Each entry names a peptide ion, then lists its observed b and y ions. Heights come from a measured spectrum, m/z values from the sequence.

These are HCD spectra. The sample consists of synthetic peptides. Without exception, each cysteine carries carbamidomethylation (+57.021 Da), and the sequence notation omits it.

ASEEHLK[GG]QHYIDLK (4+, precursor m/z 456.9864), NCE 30
147.113	36	y(1)
159.076	10	b(2)
260.197	100	y(2)
375.224	6	y(3)
394.719	2	y(6)^2
458.748	2	y(7)^2
470.261	4	y(10)^3
488.308	7	y(4)
513.276	4	y(11)^3
556.290	8	y(12)^3
579.817	11	y(8)^2
585.300	44	y(13)^3
636.359	13	y(9)^2
651.371	8	y(5)
704.888	17	y(10)^2
769.410	7	y(11)^2
783.371	2	b(12)^2
788.430	4	y(6)
833.931	1	y(12)^2
916.489	1	y(7)

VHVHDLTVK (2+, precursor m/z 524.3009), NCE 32
147.113	23	y(1)
237.135	100	b(2)
246.181	10	y(2)
294.648	2	b(5)^2
336.203	29	b(3)
347.229	6	y(3)
351.190	4	b(6)^2
356.703	2	y(6)^2
401.714	6	b(7)^2
406.237	3	y(7)^2
460.313	15	y(4)
473.262	3	b(4)
474.767	70	y(8)^2
575.340	11	y(5)
588.289	9	b(5)
701.373	6	b(6)
712.399	48	y(6)
802.421	8	b(7)
811.467	69	y(7)
901.489	3	b(8)
948.526	2	y(8)

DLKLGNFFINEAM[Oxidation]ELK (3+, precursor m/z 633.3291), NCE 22
147.113	17	y(1)
229.118	19	b(2)
260.197	3	y(2)
389.239	4	y(3)
425.702	16	y(7)^2
468.253	15	b(8)^2
482.244	16	y(8)^2
524.795	11	b(9)^2
536.275	11	y(4)
555.779	11	y(9)^2
581.816	8	b(10)^2
607.312	46	y(5)
629.313	7	y(10)^2
641.362	4	b(6)
646.338	7	b(11)^2
736.355	35	y(6)
788.430	20	b(7)
819.895	8	b(14)^2
835.435	79	y(14)^2
850.398	100	y(7)
876.437	7	b(15)^2
935.499	68	b(8)
963.482	21	y(8)
1048.583	13	b(9)
1110.550	5	y(9)

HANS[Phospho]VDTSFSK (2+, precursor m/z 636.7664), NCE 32
147.113	35	y(1)
209.103	100	b(2)
234.145	55	y(2)
323.146	11	b(3)
381.213	23	y(3)
468.245	18	y(4)
568.237	4	y(10)^2
569.293	40	y(5)
684.320	22	y(6)
704.240	15	b(6)
783.388	15	y(7)
805.288	3	b(7)
892.320	6	b(8)
950.387	8	y(8)
1039.388	3	b(9)
1064.430	9	y(9)
1135.467	12	y(10)

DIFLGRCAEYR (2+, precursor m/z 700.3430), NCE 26
229.118	7	b(2)
338.182	87	y(2)
376.187	12	b(3)
538.262	2	y(4)
586.287	5	y(9)^2
642.830	100	y(10)^2
698.293	6	y(5)
702.393	2	b(6)
911.415	1	y(7)
933.461	2	b(8)
1062.504	68	b(9)
1225.567	7	b(10)

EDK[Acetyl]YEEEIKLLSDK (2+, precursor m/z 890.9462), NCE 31
147.113	16	y(1)
349.172	85	y(3)
415.182	100	b(3)
462.256	43	y(4)
575.340	44	y(5)
683.859	15	y(11)^2
703.435	72	y(6)
768.911	48	y(12)^2
816.519	15	y(7)
945.562	21	y(8)
1074.604	48	y(9)
1203.647	71	y(10)
1366.710	79	y(11)

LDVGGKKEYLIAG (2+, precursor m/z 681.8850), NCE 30
147.076	26	y(2)
229.118	100	b(2)
260.160	24	y(3)
328.187	20	b(3)
385.208	10	b(4)
495.766	8	b(9)^2
518.295	7	y(10)^2
552.308	48	b(10)^2
567.830	45	y(11)^2
570.325	5	b(6)
608.850	52	b(11)^2
625.343	19	y(12)^2
644.369	24	b(12)^2
698.420	5	b(7)
793.445	5	y(7)
827.462	12	b(8)
978.562	6	y(9)
990.525	25	b(9)
1035.583	14	y(10)
1103.609	71	b(10)
1216.694	9	b(11)